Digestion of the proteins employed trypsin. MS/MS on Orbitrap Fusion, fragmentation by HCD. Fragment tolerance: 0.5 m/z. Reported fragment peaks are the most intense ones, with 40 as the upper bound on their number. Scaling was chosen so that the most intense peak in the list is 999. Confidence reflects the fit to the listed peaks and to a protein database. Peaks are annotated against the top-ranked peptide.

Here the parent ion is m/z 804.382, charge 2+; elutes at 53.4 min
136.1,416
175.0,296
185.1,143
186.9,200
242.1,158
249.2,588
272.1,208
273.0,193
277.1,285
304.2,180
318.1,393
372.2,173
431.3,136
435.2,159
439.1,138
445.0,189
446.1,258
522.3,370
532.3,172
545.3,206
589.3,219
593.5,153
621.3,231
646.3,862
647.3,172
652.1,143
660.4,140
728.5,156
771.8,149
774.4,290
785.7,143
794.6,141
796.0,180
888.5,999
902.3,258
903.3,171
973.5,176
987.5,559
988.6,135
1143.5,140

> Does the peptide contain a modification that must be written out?
No, none to report.

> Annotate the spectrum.
175.0: y1
186.9: b2
318.1: b3
431.3: y5
445.0: y10(2+)
522.3: b5
532.3: y6
589.3: y7
621.3: b6
646.3: y8
647.3: y8 M+1
774.4: y9
888.5: y10
987.5: y11
988.6: y11 M+1
1143.5: y13

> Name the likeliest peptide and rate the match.
* DAMFGVVNQGGTGGAAR (confidence 99%)

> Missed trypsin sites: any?
Missed sites: 0.

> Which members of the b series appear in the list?
b2, b3, b5 and b6.

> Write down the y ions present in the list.
y1, y5, y6, y7, y8, y9, y10, y11 and y13.